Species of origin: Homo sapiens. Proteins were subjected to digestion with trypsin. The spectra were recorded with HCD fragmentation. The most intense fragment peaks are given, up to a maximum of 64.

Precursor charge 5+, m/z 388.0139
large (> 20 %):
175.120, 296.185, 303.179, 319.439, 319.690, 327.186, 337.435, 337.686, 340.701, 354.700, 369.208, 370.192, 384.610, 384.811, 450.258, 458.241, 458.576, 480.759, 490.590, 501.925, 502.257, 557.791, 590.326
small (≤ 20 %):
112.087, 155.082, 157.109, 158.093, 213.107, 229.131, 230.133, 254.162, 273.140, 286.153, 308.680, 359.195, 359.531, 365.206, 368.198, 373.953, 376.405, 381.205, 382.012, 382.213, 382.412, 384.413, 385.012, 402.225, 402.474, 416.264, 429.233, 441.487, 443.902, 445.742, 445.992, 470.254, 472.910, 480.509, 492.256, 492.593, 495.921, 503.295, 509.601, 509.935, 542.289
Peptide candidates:
- RRPGPSGPGGRRDSSIQR: almost certain
Mods: none; Explained intensity: 40%; Source protein: Class A basic helix-loop-helix protein 15 (BHLHA15, Q7RTS1); Location: 59-76; Protein's organism: Homo sapiens; Observed mass: 1935.033 Da
Ions assigned: 112.087 [imm R-17]; 157.109 [b2^2+]; 158.093 [y1-17]; 175.120 [y1]; 286.153 [y2-17]; 296.185 [b2-17]; 303.179 [y2]; 354.700 [b7^2+]; 384.413 [precursor-18^5+]; 384.610 [precursor-17^5+]; 384.811 [precursor-17^5+ isotope]; 385.012 [precursor-17^5+ 2nd isotope]; 416.264 [y3]; 429.233 [y12^3+]; 450.258 [b4-17]; 458.241 [y13^3+]; 458.576 [y13^3+ isotope]; 490.590 [y14^3+]; 503.295 [y4]; 509.601 [y15^3+]; 509.935 [y15^3+ isotope]; 557.791 [y10-17^2+]; 590.326 [y5]